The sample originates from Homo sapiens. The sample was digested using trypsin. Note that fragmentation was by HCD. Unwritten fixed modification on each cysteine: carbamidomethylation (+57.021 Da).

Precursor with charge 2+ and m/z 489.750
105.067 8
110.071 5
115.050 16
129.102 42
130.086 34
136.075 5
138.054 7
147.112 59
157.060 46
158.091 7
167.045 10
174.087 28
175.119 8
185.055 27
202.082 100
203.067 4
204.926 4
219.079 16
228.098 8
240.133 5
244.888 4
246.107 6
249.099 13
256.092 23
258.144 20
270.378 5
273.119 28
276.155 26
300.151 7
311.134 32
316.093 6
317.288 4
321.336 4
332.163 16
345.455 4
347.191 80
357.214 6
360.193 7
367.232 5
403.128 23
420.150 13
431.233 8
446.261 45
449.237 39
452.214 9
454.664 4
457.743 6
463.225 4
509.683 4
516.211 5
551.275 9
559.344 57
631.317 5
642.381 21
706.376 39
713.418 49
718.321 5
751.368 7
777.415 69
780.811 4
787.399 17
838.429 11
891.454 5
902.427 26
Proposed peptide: SNAM[Oxidation]LVAEK, 99%
PTMs: oxidation on M4
Elemental formula: C40H71N11O15S
Share of listed intensity explained: 69%
Backbone bonds with an ion: 8 of 8
Protein: Coiled-coil domain-containing protein 88B (CCDC88B, A6NC98)
Protein positions: 986-994
Organism: Homo sapiens
Fragment matches: {"b2": 202.082, "y3": 347.191, "y7": 777.415, "y1": 147.112, "y5": 559.344, "y7-CH4SO": 713.418, "y4": 446.261, "y1-H2O": 129.102, "y6": 706.376, "y1-NH3": 130.086, "b3": 273.119, "a2": 174.087, "b2-NH3": 185.055, "y2": 276.155, "b3-NH3": 256.092, "b4-NH3": 403.128, "y6-CH4SO": 642.381, "y2-H2O": 258.144, "int. AM[Oxidation]": 219.079, "int. AM[Oxidation]L": 332.163, "b4": 420.150, "int. AM[Oxidation]LV": 431.233, "int. M[Oxidation]LV": 360.193, "b5-NH3": 516.211, "y8": 891.454}